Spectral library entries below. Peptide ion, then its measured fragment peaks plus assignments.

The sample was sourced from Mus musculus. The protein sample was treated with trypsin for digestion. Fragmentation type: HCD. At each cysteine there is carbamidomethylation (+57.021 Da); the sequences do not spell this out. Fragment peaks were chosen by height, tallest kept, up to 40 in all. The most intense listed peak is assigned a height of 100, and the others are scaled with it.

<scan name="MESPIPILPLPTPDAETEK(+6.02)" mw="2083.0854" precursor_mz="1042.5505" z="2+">
<mz>101.072 104.053 110.072 120.081 129.102 135.123 155.081 175.119 183.150 185.093 201.124 211.144 261.091 270.182 284.124 298.176 305.554 305.575 324.228 342.130 348.123 415.165 416.188 421.281 445.176 530.266 534.365 558.261 583.305 671.345 763.925 768.396 795.386 881.481 993.483 1015.566 1203.621 1304.629 1316.702 1526.845</mz>
<rel>8 9 8 32 11 10 9 11 71 15 10 78 17 11 8 21 5 33 46 12 23 13 8 18 21 11 13 26 11 9 11 10 32 10 55 20 100 10 15 35</rel>
<ion>"" "immonium M" "" "" "" "y1-H2O" "" "" "internal-PI-CO" "internal-SP" "" "internal-PI" "b2" "" "internal-PDA" "internal-SPI" "" "" "internal-IPI" "" "b3" "" "" "internal-PIPI" "b4" "a5" "internal-PIPIL" "b5" "y5" "" "y14++" "b7" "y7" "b8" "y9" "" "y11" "" "y12" "y14"</ion>
</scan>
Posterior probability: 0.99

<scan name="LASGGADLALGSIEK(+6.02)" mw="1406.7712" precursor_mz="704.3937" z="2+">
<mz>120.081 129.102 135.122 136.076 145.061 153.133 157.133 159.076 182.081 182.129 185.128 200.139 202.082 264.165 272.160 273.119 282.175 370.136 388.146 395.258 482.291 539.314 554.256 572.266 652.397 723.434 794.371 795.380 836.517 908.467 951.545 978.499 979.503 1022.588 1079.602 1126.573 1136.626 1179.617 1223.658 1294.695</mz>
<rel>41 8 15 17 8 14 100 12 14 8 96 16 20 10 11 15 14 10 17 9 14 52 12 11 40 52 9 12 26 12 39 8 14 12 15 14 23 13 38 8</rel>
<ion>"" "" "y1-H2O" "" "internal-SG" "y1" "a2" "internal-AS" "" "" "b2" "" "internal-SGG" "y2-H2O" "b3" "internal-ASGG" "y2" "" "" "y3" "y4" "y5" "b7-H2O" "b7" "y6" "y7" "" "" "y8" "" "y9" "" "" "y10" "y11" "" "y12" "" "y13" "y14"</ion>
</scan>
Posterior probability: 0.99

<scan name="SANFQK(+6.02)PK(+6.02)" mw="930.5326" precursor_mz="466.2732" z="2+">
<mz>101.071 102.055 110.072 112.051 120.081 129.102 131.082 135.122 136.106 153.133 159.076 175.119 186.087 232.175 234.124 239.114 245.170 246.154 249.098 250.185 262.118 263.181 273.119 276.134 279.132 330.216 335.209 370.212 373.151 378.725 384.300 387.239 390.177 422.757 495.333 512.359 659.427 756.444 773.470 855.474</mz>
<rel>11 5 13 6 16 23 100 39 8 15 45 5 7 14 15 11 13 15 8 39 9 6 9 13 6 5 6 5 6 5 16 12 14 6 8 14 25 13 33 5</rel>
<ion>"immonium Q" "" "" "" "immonium F" "" "a2" "y1-H2O" "y1-NH3" "y1" "b2" "" "internal-AN" "y2-H2O" "internal-NF-CO" "" "" "" "" "y2" "internal-NF" "internal-QK(+6.02)" "b3" "internal-FQ" "" "y5++" "" "" "" "y6-NH3++" "y3" "y6++" "internal-NFQ" "y7++" "y4-NH3" "y4" "y5" "y6-NH3" "y6" ""</ion>
</scan>
Posterior probability: 0.99